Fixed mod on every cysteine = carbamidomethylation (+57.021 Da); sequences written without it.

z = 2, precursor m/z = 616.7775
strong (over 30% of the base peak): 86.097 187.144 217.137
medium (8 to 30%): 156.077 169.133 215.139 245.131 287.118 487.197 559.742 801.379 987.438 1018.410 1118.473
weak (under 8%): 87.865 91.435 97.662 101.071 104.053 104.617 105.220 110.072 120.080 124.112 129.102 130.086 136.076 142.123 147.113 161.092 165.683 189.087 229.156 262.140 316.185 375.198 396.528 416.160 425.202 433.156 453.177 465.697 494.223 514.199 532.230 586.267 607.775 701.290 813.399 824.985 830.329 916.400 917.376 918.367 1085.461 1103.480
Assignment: TITSEDVAEMH
Match probability: 99%
Precursor error: +1.1 ppm
Matched intensity: 56%
Bonds covered: 9 of 10
Protein: Phosphatidylinositol 5-phosphate 4-kinase type-2 alpha (PIP4K2A, P48426)
Protein's organism: Homo sapiens
Precursor neutral mass: 1231.540 Da
Residues the ladder does not order: T1-I2
Ions assigned: immonium L/I = 86.097 | immonium M = 104.053 | immonium H = 110.072 | y1 = 156.077 | internal TS-CO = 161.092 | a2 = 187.144 | internal TS = 189.087 | b2 = 215.139 | y2 = 287.118 | b3 = 316.185 | y3 = 416.160 | internal TSED = 433.156 | y4 = 487.197 | y5 = 586.267 | precursor-H2O^2+ = 607.775 | y6 = 701.290 | y7 = 830.329 | y8 = 917.376 | y9 = 1018.410

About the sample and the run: This one is from Homo sapiens. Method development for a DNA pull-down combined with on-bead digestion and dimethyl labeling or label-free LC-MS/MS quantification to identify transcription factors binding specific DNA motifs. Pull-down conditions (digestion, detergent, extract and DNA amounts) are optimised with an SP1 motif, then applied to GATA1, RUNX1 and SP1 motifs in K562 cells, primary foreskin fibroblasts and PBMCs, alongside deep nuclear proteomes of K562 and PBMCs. Recorded for this sample: material: peripheral blood mononuclear cell nuclear extract; treatment: none (nuclear proteome); extract: nuclear extract, FASP digest; method: label-free, SAX fractionation; fraction: SAX pH 5. Peptide fragmentation: HCD.